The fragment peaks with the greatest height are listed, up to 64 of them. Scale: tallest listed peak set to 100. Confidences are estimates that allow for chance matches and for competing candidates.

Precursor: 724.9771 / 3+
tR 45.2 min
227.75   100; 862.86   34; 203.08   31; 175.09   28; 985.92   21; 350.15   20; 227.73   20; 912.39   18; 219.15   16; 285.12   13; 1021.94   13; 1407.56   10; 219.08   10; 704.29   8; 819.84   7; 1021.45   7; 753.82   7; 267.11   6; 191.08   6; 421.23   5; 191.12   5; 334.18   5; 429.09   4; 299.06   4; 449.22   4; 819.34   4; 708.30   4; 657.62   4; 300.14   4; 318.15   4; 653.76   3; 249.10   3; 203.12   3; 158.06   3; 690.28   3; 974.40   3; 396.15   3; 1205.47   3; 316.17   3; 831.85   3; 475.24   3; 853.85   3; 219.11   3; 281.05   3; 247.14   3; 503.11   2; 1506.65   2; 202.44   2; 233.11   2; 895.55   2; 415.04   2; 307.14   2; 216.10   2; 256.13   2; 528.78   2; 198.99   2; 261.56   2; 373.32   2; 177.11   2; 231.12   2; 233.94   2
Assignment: MAFVAM[+15.9949]VTTAC[+57.0215]HEFFEHE - 99%
Mods: oxidation on M6 and carbamidomethylation on C11
Precursor neutral mass: 2171.909 Da
Termini: one end was not made by the enzyme
Order taken from the database: A5-M6, A10-C11, H12-E13, F14-E16, H17-E18
Ions assigned:
y14²⁺: 862.86
b2: 203.08
a2: 175.09
y16²⁺: 985.92
b3: 350.15
y15²⁺: 912.39
internal-FV-CO: 219.15
y2: 285.12
y17²⁺+i: 1021.94
y11: 1407.56
internal-AM[+15.9949]: 219.08
y11²⁺: 704.29
y17²⁺: 1021.45
y12²⁺: 753.82
y2-H2O: 267.11
internal-AM[+15.9949]-CO: 191.08
a4: 421.23
internal-AF-CO: 191.12
b4: 449.22
y6-H2O: 819.34
y5: 708.30
y16³⁺: 657.62
internal-VAM[+15.9949]: 318.15
y10²⁺: 653.76
y5-H2O: 690.28
y7: 974.40
y3-H2O: 396.15
y9: 1205.47
y14-H2O²⁺: 853.85
internal-AF: 219.11
internal-FV: 247.14

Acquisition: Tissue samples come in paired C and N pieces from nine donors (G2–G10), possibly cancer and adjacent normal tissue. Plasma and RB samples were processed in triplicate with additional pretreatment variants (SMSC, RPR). The sample was digested using trypsin. Precursors were fragmented using HCD.